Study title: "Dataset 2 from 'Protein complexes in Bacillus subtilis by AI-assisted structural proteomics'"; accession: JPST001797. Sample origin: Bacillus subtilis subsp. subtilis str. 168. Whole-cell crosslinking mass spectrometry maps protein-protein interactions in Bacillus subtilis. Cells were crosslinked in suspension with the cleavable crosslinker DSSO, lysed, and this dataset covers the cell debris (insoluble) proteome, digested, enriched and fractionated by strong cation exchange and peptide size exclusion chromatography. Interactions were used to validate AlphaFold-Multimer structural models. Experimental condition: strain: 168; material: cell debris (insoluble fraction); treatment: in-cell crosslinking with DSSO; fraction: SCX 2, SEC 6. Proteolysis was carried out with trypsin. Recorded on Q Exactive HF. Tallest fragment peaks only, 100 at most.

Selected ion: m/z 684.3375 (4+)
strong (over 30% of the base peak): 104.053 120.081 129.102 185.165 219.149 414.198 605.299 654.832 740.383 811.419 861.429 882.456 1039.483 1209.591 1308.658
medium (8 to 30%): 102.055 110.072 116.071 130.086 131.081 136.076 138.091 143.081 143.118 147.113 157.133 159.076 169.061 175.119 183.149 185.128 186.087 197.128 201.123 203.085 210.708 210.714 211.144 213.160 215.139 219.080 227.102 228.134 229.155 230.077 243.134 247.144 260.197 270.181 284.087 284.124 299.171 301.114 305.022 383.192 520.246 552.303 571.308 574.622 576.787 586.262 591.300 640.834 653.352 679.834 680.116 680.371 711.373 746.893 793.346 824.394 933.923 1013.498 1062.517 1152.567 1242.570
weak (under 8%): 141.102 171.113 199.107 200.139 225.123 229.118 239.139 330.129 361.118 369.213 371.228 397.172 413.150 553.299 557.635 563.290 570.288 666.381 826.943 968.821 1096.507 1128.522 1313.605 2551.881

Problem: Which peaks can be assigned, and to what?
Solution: 147.113 y(1); 260.197 y(2); 552.303 y(4); 653.352 y(5); 740.383 y(6); 811.419 y(7); 882.456 y(8); 1013.498 y(9); 1128.522 y(10); 1242.570 y(11); 1313.605 y(12); 247.144 b(2); 586.262 b(5); 1039.483 b(9); 520.246 b(9)^2; 1152.567 b(10); 576.787 b(10)^2; 1209.591 b(11); 605.299 b(11)^2; 1308.658 b(12); 654.832 b(12)^2; 711.373 b(13)^2; 746.893 b(14)^2; 861.429 b(16)^2; 129.102 y(1)-H2O; 130.086 y(1)-NH3; 371.228 y(3)-H2O; 219.149 a(2); 679.834 prec-H2O^4; 131.081 internal AS-CO; 143.081 internal AA; 143.118 internal IG-CO; 157.133 internal IA-CO; 159.076 internal AS; 171.113 internal IG; 185.128 internal IA; 185.165 internal VI-CO; 186.087 internal AN; 199.107 internal PE-CO; 200.139 internal LN-CO; 203.085 internal MA; 213.160 internal VI; 215.139 internal EL-CO; 225.123 internal EL-H2O; 227.102 internal PE; 228.134 internal LN; 230.077 internal ND; 243.134 internal EL; 270.181 internal IGV; 299.171 internal IAN; 301.114 internal AND; 361.118 internal NDM; 414.198 internal IAND; 102.055 imm. E; 104.053 imm. M; 110.072 imm. H; 120.081 imm. F; 136.076 imm. Y

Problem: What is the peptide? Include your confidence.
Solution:
* FVSDHPELNIGVIANDMAASTYELK	99%